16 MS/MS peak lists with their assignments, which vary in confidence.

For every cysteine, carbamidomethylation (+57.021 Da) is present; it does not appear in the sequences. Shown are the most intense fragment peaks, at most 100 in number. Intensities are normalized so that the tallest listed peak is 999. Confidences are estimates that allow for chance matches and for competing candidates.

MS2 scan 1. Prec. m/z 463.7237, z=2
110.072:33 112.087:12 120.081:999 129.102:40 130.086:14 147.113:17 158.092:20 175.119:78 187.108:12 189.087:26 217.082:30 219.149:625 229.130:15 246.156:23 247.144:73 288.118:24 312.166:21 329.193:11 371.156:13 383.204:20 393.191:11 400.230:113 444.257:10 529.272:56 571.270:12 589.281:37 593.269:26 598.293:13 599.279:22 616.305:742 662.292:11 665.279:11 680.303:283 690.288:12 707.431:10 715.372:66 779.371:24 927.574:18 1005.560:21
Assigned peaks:
175.12 y1
246.16 y2
393.19 y3
593.27 y5
680.30 y6
779.37 y7
247.14 b2
158.09 y1-NH3
329.19 y3-CH4SO
400.23 y4-CH4SO
529.27 y5-CH4SO
616.31 y6-CH4SO
662.29 y6-H2O
715.37 y7-CH4SO
219.15 a2
187.11 VS internal
189.09 SE-CO internal
217.08 SE internal
288.12 SEA internal
112.09 imm(R-NH3)
120.08 imm(F)
Peptide call: FVSEAM[Oxidation]AR
Estimated confidence: strong, 90%
Competing matches: n/a
Error: +0.1 ppm | Residues the ladder does not order: E4-A5

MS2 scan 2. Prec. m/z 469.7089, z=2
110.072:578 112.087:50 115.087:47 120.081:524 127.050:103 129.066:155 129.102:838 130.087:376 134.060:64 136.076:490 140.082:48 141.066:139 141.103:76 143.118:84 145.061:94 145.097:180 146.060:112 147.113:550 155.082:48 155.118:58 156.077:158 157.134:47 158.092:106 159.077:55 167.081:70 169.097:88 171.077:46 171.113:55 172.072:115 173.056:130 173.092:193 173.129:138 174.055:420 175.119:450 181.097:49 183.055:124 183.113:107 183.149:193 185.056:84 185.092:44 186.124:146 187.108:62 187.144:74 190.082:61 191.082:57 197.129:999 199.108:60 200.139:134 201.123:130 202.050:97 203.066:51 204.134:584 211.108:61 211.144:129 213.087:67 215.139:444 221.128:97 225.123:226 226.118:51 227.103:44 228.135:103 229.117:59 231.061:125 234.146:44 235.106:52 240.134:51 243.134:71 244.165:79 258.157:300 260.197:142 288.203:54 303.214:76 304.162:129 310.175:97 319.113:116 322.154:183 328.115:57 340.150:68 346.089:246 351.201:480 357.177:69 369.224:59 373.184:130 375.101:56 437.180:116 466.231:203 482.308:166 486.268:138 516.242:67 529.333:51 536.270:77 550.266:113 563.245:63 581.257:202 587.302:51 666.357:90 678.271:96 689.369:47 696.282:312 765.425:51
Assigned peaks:
147.11 y1
204.13 y2
351.20 y3
466.23 y4
581.26 y5
696.28 y6
243.13 b2
129.10 y1-H2O
130.09 y1-NH3
186.12 y2-H2O
187.11 y2-NH3
563.25 y5-H2O
678.27 y6-H2O
225.12 b2-H2O
340.15 b3-H2O
215.14 a2
346.09 DDD internal
120.08 imm(F)
Peptide call: ELDDDFGK
Estimated confidence: very strong, 98%
Competing matches: n/a
Error: +0.4 ppm | Taxon: Spodoptera frugiperda | Residues the ladder does not order: E1-L2

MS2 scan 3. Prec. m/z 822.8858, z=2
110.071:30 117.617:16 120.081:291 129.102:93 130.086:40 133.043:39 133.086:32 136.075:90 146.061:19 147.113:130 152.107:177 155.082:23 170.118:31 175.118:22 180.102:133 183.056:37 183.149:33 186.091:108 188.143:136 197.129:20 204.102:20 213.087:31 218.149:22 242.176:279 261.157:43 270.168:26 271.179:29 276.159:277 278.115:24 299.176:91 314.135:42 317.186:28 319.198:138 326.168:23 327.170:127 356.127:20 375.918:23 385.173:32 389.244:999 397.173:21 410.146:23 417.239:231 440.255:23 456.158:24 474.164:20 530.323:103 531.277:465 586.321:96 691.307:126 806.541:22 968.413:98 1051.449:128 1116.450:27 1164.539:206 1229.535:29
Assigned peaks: -
Peptide call: no peptide assigned

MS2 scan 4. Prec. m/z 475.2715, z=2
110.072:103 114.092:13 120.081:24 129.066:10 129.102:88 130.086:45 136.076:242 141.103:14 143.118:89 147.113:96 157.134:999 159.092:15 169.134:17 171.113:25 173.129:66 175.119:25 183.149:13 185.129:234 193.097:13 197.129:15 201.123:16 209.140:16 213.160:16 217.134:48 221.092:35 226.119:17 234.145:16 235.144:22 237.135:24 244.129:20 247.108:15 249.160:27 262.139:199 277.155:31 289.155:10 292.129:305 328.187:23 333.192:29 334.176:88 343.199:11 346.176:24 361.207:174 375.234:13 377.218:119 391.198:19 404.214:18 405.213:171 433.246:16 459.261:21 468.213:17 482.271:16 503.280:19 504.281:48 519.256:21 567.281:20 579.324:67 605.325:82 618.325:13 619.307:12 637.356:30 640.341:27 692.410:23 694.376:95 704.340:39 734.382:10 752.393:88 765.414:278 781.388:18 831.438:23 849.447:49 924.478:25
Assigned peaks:
147.11 y1
262.14 y2
361.21 y3
637.36 y5
694.38 y6
765.41 y7
185.13 b2
129.10 y1-H2O
130.09 y1-NH3
244.13 y2-H2O
343.20 y3-H2O
157.13 a2
129.07 AG internal
193.10 GY-CO internal
213.16 LV internal
221.09 GY internal
249.16 YL-CO internal
277.16 YL internal
292.13 AGY internal
328.19 LVD internal
334.18 GYL internal
405.21 IAGY internal
433.25 GYLV internal
136.08 imm(Y)
Peptide call: AIAGYLVDK
Estimated confidence: strong, 90%
Competing matches: n/a
Error: +0.4 ppm | Residues the ladder does not order: A1-I2, Y5-L6

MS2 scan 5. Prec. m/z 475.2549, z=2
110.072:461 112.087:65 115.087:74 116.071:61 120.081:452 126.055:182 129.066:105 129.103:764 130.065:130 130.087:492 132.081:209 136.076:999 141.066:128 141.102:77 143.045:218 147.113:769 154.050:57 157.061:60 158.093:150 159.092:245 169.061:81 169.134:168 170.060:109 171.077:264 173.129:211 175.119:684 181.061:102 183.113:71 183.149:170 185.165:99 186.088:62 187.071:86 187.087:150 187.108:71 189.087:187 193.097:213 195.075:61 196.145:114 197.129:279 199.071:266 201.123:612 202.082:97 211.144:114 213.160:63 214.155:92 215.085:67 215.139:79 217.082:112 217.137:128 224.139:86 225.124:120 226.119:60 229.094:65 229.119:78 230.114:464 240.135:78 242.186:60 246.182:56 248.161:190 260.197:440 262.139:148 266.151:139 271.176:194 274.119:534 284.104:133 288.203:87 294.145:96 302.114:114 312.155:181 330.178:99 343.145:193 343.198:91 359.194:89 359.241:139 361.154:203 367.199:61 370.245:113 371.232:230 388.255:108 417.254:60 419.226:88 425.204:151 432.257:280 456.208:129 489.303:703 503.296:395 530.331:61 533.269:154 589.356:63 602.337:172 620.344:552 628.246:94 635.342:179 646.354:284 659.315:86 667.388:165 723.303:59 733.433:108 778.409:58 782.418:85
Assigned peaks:
147.11 y1
260.20 y2
388.26 y3
489.30 y4
620.34 y5
733.43 y6
217.08 b2
129.10 y1-H2O
130.09 y1-NH3
242.19 y2-H2O
370.25 y3-H2O
371.23 y3-NH3
602.34 y5-H2O
199.07 b2-H2O
312.16 b3-H2O
189.09 a2
343.15 MTQ-H2O internal
343.20 TQI internal
361.15 MTQ internal
Peptide call: ESLMTQIK
Estimated confidence: very strong, 98%
Competing matches: n/a
Error: +0.2 ppm | Residues the ladder does not order: E1-S2

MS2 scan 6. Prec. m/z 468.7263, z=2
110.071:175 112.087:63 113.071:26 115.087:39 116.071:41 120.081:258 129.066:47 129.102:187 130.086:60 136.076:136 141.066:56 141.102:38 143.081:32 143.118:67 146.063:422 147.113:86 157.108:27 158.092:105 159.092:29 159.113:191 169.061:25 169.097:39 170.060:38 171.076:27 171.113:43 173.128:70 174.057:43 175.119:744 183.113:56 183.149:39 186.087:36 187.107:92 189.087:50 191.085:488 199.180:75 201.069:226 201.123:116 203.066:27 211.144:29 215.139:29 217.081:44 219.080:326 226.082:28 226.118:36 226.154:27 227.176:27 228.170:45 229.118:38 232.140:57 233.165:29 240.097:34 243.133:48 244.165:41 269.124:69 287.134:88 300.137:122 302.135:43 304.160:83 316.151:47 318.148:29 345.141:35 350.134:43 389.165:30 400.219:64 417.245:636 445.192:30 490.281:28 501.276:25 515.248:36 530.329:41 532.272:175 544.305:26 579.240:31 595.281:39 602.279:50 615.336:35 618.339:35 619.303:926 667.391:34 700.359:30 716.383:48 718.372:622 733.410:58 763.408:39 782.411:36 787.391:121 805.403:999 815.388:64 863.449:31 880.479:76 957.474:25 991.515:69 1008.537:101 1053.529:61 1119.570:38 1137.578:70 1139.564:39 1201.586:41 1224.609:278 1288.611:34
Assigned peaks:
175.12 y1
304.16 y2
417.25 y3
532.27 y4
619.30 y5
718.37 y6
805.40 y7
219.08 b2
318.15 b3
157.11 y1-H2O
158.09 y1-NH3
287.13 y2-NH3
400.22 y3-NH3
515.25 y4-NH3
602.28 y5-NH3
700.36 y6-H2O
787.39 y7-H2O
201.07 b2-H2O
300.14 b3-H2O
191.09 a2
159.11 SV-CO internal
169.10 SV-H2O internal
187.11 SV internal
201.12 DL-CO internal
203.07 SD internal
215.14 LE-CO internal
229.12 DL internal
243.13 LE internal
302.14 VSD internal
316.15 SDL internal
389.17 SVSD internal
445.19 SDLE internal
112.09 imm(R-NH3)
Peptide call: MSVSDLER
Estimated confidence: very strong, 98%
Competing matches: n/a
Error: -0.2 ppm | Taxon: Spodoptera frugiperda | Residues the ladder does not order: none

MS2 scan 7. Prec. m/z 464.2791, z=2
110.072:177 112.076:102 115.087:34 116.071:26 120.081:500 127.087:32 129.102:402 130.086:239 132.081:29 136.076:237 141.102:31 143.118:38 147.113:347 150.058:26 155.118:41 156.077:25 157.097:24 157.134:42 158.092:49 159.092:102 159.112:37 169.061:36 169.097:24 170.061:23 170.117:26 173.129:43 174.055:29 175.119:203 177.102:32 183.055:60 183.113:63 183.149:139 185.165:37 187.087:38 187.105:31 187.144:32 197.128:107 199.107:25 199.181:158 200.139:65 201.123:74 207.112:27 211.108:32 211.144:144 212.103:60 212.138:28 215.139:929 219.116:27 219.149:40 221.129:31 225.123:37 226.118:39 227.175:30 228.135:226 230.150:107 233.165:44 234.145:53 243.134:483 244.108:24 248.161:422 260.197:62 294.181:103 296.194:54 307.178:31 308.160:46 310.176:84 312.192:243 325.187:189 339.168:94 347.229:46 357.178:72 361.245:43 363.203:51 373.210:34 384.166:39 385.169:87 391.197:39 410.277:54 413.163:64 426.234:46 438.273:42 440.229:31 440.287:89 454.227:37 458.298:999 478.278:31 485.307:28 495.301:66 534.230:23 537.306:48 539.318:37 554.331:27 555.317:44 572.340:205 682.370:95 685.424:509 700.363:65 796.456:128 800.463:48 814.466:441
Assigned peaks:
147.11 y1
248.16 y2
361.25 y3
458.30 y4
572.34 y5
685.42 y6
814.47 y7
243.13 b2
129.10 y1-H2O
130.09 y1-NH3
230.15 y2-H2O
440.29 y4-H2O
554.33 y5-H2O
555.32 y5-NH3
796.46 y7-H2O
225.12 b2-H2O
215.14 a2
183.15 PL-CO internal
200.14 LN-CO internal
211.14 PL internal
212.10 NP internal
228.14 LN internal
294.18 PLT-H2O internal
312.19 PLT internal
325.19 LNP internal
339.17 ELN-H2O internal
357.18 ELN internal
426.23 NPLT internal
438.27 LNPL internal
454.23 ELNP internal
Peptide call: IELNPLTK
Estimated confidence: very strong, 99%
Competing matches: n/a
Error: -0.0 ppm | Residues the ladder does not order: none

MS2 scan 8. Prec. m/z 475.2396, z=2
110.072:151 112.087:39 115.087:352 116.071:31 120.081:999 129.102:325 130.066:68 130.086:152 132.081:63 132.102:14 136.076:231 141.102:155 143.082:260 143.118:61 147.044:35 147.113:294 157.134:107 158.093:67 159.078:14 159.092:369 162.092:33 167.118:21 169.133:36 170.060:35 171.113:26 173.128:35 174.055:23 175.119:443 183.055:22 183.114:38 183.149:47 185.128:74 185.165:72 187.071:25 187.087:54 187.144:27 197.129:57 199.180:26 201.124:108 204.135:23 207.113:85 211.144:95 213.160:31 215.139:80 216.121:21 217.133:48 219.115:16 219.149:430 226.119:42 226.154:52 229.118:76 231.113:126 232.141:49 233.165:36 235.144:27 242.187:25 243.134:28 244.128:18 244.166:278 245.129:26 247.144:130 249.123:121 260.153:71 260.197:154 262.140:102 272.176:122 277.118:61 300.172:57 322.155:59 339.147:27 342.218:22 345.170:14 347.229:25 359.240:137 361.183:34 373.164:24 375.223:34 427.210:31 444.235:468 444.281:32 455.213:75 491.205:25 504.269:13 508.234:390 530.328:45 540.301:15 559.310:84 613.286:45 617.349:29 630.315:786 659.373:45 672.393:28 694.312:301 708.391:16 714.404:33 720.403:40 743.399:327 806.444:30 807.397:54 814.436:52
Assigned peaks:
175.12 y1
322.16 y2
508.23 y3
694.31 y4
807.40 y5
143.08 b2
158.09 y1-NH3
444.24 y3-CH4SO
491.21 y3-NH3
630.32 y4-CH4SO
339.15 y4-NH3^2+
743.40 y5-CH4SO
814.44 y6-CH4SO
115.09 a2
112.09 imm(R-NH3)
159.09 imm(W)
Peptide call: AALWWM[Oxidation]R
Estimated confidence: moderate, 80%
Competing matches: n/a

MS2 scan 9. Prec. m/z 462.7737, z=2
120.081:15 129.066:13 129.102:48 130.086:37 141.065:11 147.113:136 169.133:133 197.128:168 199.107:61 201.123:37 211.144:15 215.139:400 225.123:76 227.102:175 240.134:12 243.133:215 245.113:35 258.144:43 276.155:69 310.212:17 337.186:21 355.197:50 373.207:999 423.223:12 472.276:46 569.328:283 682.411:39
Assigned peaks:
147.11 y1
276.16 y2
373.21 y3
472.28 y4
569.33 y5
682.41 y6
243.13 b2
129.10 y1-H2O
130.09 y1-NH3
258.14 y2-H2O
355.20 y3-H2O
225.12 b2-H2O
215.14 a2
169.13 PV-CO internal
197.13 PV internal
199.11 PE-CO internal
211.14 IP internal
227.10 PE internal
310.21 IPV internal
423.22 PVPE internal
Peptide call: ELIPVPEK
Estimated confidence: very strong, 98%
Competing matches: n/a
Error: +0.1 ppm | Residues the ladder does not order: E1-L2

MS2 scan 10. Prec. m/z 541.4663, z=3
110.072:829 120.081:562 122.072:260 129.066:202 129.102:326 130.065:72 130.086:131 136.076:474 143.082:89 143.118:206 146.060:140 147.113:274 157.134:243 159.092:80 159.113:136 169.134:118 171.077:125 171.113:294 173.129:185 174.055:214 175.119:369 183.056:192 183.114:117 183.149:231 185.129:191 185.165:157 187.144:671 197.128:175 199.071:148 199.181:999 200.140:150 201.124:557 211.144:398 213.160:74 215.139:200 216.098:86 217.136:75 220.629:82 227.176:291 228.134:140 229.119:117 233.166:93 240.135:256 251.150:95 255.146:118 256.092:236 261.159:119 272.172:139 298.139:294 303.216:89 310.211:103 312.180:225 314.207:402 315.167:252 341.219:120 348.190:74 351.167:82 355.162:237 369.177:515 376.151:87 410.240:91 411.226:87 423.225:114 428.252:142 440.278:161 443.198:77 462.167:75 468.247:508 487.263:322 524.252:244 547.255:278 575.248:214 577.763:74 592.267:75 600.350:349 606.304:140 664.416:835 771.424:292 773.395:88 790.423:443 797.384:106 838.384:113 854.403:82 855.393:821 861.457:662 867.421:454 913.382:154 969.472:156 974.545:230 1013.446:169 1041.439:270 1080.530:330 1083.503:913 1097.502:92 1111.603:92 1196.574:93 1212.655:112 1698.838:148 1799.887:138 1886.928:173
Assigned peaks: -
Peptide call: unassigned

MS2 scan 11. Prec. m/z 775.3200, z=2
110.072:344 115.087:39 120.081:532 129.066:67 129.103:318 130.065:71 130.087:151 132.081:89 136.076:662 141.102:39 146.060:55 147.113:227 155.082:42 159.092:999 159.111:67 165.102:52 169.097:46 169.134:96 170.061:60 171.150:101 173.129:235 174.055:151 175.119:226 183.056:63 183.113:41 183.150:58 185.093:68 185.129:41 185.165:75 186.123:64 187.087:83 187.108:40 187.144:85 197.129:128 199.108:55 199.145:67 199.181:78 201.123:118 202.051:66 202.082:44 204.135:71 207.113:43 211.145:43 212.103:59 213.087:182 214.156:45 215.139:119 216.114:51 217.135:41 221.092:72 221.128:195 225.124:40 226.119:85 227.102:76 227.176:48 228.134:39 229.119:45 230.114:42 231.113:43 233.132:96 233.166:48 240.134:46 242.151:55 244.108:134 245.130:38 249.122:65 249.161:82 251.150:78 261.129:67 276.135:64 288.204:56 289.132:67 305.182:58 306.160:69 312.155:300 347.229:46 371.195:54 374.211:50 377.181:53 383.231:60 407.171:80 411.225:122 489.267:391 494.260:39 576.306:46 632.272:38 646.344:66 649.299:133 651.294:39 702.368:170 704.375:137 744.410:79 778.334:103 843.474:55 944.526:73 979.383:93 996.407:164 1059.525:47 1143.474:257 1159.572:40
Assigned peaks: -
Peptide call: no confident match

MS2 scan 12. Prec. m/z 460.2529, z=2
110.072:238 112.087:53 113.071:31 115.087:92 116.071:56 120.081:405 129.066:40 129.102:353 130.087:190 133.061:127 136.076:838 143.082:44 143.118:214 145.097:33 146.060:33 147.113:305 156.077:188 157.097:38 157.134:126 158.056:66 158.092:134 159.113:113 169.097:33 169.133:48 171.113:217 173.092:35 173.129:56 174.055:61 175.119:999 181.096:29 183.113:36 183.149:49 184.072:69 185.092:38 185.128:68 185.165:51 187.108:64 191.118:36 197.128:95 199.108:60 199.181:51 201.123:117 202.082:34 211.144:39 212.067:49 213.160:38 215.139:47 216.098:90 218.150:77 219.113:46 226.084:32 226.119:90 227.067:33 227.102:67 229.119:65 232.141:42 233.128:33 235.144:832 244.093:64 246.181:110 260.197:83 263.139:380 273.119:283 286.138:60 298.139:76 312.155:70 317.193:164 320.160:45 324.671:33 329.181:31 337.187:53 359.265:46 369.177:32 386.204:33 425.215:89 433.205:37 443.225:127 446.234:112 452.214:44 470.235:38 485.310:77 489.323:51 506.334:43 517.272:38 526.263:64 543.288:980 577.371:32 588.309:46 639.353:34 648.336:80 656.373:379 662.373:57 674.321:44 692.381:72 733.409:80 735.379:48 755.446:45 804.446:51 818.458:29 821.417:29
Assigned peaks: -
Peptide call: no confident match

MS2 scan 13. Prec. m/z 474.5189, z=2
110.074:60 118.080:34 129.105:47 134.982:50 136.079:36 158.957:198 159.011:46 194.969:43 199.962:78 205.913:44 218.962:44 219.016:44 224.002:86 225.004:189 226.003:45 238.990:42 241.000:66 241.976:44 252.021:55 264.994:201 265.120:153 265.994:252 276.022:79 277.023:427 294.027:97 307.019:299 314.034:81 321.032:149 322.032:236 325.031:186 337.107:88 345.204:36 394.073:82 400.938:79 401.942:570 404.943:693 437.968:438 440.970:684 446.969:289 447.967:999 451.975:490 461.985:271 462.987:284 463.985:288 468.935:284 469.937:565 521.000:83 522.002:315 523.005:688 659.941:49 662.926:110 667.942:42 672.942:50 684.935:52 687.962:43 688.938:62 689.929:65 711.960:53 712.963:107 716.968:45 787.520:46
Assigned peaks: -
Peptide call: unidentified

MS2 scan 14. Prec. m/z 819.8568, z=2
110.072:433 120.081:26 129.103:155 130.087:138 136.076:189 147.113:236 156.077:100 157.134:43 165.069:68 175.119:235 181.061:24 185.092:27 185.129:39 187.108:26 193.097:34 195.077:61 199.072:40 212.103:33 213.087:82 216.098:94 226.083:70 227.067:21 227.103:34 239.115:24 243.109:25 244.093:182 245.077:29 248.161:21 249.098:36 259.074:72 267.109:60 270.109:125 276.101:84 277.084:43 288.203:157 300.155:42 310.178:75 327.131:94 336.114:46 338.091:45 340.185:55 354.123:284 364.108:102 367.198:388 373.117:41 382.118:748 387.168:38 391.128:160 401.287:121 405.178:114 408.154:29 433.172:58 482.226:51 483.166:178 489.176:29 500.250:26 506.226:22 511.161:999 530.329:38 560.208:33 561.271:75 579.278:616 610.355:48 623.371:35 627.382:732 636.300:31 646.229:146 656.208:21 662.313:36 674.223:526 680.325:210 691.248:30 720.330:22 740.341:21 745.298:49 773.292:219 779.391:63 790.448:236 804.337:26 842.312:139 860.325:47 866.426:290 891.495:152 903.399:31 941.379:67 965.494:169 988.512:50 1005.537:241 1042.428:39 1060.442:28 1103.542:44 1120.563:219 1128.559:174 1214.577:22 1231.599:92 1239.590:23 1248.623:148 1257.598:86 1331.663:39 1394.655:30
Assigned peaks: -
Peptide call: unidentified

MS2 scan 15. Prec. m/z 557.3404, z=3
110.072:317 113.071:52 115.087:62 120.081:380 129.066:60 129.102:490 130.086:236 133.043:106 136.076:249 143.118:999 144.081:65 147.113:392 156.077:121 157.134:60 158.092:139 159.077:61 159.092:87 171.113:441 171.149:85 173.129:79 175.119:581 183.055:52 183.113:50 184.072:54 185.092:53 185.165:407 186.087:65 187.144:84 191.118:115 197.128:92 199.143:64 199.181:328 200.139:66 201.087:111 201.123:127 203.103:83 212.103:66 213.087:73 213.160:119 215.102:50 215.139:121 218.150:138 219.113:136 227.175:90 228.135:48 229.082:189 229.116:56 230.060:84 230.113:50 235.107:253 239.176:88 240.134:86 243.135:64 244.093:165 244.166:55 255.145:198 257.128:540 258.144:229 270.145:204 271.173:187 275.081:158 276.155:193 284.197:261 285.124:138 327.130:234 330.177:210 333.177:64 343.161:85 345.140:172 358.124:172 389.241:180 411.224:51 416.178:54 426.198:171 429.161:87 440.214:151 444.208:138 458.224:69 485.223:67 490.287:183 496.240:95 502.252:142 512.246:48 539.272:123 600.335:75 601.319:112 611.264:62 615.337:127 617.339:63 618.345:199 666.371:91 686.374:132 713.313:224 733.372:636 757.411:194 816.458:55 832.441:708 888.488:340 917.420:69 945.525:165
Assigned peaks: -
Peptide call: no reliable match

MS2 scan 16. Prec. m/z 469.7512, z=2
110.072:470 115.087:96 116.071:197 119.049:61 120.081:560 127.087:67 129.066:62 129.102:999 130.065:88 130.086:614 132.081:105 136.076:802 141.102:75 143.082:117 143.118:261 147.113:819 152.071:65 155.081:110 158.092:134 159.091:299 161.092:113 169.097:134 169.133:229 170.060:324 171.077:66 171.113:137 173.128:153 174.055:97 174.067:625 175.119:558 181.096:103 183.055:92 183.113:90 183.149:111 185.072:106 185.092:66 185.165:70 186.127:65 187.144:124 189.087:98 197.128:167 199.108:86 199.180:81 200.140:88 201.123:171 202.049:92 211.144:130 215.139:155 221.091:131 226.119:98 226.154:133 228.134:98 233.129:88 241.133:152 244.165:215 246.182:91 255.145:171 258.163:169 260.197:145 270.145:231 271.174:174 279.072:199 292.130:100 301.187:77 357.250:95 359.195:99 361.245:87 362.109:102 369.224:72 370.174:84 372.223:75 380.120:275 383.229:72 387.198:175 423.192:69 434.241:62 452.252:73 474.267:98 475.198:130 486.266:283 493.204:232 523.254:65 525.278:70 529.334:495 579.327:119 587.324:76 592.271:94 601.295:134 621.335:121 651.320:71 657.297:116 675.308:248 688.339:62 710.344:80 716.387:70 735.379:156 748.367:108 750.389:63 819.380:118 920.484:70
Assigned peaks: -
Peptide call: unidentified

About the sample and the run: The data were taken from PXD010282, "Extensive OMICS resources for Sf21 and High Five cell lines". The study covers Spodoptera frugiperda and Trichoplusia ni. The peptides come from proteins digested with trypsin. Fragment peaks have been charge-reduced to 1+ wherever their charge could be determined.